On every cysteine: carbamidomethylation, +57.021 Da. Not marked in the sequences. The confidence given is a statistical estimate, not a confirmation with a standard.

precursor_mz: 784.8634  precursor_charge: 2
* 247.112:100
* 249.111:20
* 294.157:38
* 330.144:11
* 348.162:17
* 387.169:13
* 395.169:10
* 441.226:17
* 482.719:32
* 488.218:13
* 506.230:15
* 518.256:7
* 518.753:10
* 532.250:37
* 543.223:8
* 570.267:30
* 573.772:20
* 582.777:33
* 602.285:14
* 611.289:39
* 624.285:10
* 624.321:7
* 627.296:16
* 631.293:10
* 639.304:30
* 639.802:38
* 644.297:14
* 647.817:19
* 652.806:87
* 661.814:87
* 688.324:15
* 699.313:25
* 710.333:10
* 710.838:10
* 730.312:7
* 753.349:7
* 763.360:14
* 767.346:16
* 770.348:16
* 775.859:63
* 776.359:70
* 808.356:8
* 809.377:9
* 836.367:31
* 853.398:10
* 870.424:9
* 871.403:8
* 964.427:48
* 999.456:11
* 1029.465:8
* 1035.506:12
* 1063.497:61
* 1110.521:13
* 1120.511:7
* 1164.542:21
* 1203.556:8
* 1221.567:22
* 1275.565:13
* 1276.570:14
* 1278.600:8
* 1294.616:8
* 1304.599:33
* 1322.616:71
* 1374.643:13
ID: GHVFEEHQVTGTPM
Reliability: 0.99
Molecular formula: C68H101N19O22S
Explained intensity: 79%
Bonds covered: 12 of 13
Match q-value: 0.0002
Precursor neutral mass: 1567.712 Da
Cleavage: one end was not made by the enzyme
Order taken from the database: G1-H2
What each peak is:
* 247.112:100 (y2)
* 249.111:20 (unassigned)
* 294.157:38 (b3)
* 330.144:11 (y3-H2O)
* 348.162:17 (y3)
* 387.169:13 (y4-H2O)
* 395.169:10 (internal EHQ)
* 441.226:17 (b4)
* 482.719:32 (b8(2+))
* 488.218:13 (y5-H2O)
* 506.230:15 (y5)
* 518.256:7 (unassigned)
* 518.753:10 (unassigned)
* 532.250:37 (b9(2+))
* 543.223:8 (internal FEEH)
* 570.267:30 (b5)
* 573.772:20 (b10-H2O(2+))
* 582.777:33 (b10(2+))
* 602.285:14 (b11-H2O(2+))
* 611.289:39 (b11(2+))
* 624.285:10 (unassigned)
* 624.321:7 (unassigned)
* 627.296:16 (unassigned)
* 631.293:10 (unassigned)
* 639.304:30 (unassigned)
* 639.802:38 (unassigned)
* 644.297:14 (unassigned)
* 647.817:19 (unassigned)
* 652.806:87 (b12-H2O(2+))
* 661.814:87 (b12(2+))
* 688.324:15 (unassigned)
* 699.313:25 (b6)
* 710.333:10 (b13(2+))
* 710.838:10 (b13(2+) M+1)
* 730.312:7 (unassigned)
* 753.349:7 (unassigned)
* 763.360:14 (unassigned)
* 767.346:16 (unassigned)
* 770.348:16 (unassigned)
* 775.859:63 (p-H2O(2+))
* 776.359:70 (p-NH3(2+))
* 808.356:8 (unassigned)
* 809.377:9 (unassigned)
* 836.367:31 (b7)
* 853.398:10 (y8-NH3)
* 870.424:9 (y8)
* 871.403:8 (unassigned)
* 964.427:48 (b8)
* 999.456:11 (y9)
* 1029.465:8 (unassigned)
* 1035.506:12 (a9)
* 1063.497:61 (b9)
* 1110.521:13 (unassigned)
* 1120.511:7 (unassigned)
* 1164.542:21 (b10)
* 1203.556:8 (b11-H2O)
* 1221.567:22 (b11)
* 1275.565:13 (y11)
* 1276.570:14 (y11 M+1)
* 1278.600:8 (unassigned)
* 1294.616:8 (a12)
* 1304.599:33 (b12-H2O)
* 1322.616:71 (b12)
* 1374.643:13 (y12)

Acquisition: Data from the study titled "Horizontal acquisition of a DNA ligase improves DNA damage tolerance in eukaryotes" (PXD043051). Sample: Adineta vaga. Sample details: material: whole animal soluble protein extract. Cleavage enzyme: trypsin. The experiment used timsTOF Pro as its mass spectrometer.